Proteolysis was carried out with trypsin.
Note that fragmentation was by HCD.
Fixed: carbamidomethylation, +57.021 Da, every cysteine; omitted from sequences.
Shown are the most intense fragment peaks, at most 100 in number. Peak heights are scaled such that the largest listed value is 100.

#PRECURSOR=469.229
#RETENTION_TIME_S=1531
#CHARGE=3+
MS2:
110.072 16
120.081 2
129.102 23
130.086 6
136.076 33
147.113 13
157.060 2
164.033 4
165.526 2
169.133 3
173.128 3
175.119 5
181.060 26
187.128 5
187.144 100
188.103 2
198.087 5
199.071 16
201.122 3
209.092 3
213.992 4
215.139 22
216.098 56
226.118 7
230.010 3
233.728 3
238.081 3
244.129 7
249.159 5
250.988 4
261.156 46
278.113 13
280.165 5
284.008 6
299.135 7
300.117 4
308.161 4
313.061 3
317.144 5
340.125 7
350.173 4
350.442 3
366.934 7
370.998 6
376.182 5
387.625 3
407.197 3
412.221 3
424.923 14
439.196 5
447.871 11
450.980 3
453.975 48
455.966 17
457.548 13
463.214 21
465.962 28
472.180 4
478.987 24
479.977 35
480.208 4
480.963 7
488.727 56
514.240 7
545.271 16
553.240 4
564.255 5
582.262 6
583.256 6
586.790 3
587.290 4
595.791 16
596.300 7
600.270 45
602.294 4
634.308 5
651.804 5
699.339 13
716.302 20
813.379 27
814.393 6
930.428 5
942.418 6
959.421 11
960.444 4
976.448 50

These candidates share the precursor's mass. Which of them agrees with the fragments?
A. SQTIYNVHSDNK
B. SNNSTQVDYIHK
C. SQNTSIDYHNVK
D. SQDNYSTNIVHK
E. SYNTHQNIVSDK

Which one? A, SQTIYNVHSDNK. Number of matched b and y ions: 15 for A, 1 for B, 3 for C, 3 for D and 1 for E.

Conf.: high, 99%
Marked peaks: [(147.11, "y1"), (261.16, "y2"), (376.18, "y3"), (463.21, "y4"), (600.27, "y5"), (699.34, "y6"), (350.17, "y6++"), (813.38, "y7"), (407.20, "y7++"), (976.45, "y8"), (488.73, "y8++"), (545.27, "y9++"), (595.79, "y10++"), (216.10, "b2"), (317.14, "b3"), (129.10, "y1-H2O"), (130.09, "y1-NH3"), (244.13, "y2-NH3"), (582.26, "y5-H2O"), (583.26, "y5-NH3"), (959.42, "y8-NH3"), (480.21, "y8-NH3++"), (586.79, "y10-H2O++"), (587.29, "y10-NH3++"), (198.09, "b2-H2O"), (199.07, "b2-NH3"), (299.14, "b3-H2O"), (300.12, "b3-NH3"), (412.22, "b4-H2O"), (564.26, "b10-H2O++"), (188.10, "a2"), (187.14, "internal-TI-CO"), (215.14, "internal-TI"), (278.11, "internal-YN"), (340.13, "internal-HSD"), (439.20, "internal-VHSD"), (514.24, "internal-YNVH"), (110.07, "imm H"), (136.08, "imm Y")]